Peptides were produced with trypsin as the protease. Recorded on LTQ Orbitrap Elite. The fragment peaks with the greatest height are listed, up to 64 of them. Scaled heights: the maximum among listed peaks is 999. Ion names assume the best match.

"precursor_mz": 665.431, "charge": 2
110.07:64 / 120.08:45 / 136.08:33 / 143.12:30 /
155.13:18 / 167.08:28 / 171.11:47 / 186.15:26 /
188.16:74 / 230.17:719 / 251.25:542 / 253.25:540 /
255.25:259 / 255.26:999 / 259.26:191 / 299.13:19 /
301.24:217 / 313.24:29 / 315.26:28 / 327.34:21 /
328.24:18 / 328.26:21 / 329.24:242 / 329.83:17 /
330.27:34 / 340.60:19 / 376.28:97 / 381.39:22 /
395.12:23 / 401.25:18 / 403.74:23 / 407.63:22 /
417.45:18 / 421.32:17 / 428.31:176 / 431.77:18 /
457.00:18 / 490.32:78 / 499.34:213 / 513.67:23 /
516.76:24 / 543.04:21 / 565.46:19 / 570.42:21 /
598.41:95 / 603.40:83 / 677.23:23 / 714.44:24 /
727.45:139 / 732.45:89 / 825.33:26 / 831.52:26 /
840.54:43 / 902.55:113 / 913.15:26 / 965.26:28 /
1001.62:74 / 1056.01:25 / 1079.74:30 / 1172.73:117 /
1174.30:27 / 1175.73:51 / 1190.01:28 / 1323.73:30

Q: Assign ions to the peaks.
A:
mz,ion
376.28,y1 +K[TMT6plex]
490.32,y2 +N
603.40,y3 +L
732.45,y4 +E
831.52,y5 +V
902.55,y6 +A
1001.62,y7 +V
329.24,b1 +[TMT6plex]-V
428.31,b2 +V
499.34,b3 +A
598.41,b4 +V
727.45,b5 +E
840.54,b6 +L
714.44,y4-H2O
301.24,a1
570.42,a4
230.17,whole tag

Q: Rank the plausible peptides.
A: [TMT6plex]-VVAVELNK[TMT6plex]
Assignment confidence: 0.99

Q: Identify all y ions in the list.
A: y1, y2, y3, y4, y5, y6 and y7.

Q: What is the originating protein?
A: Uncharacterized protein (MGAL_10B049120, A0A8B6BGQ2), residues 26 to 33; number of other genes with the same peptide: 2.

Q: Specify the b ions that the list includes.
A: b1, b2, b3, b4, b5 and b6.

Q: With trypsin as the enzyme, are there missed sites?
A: It has none.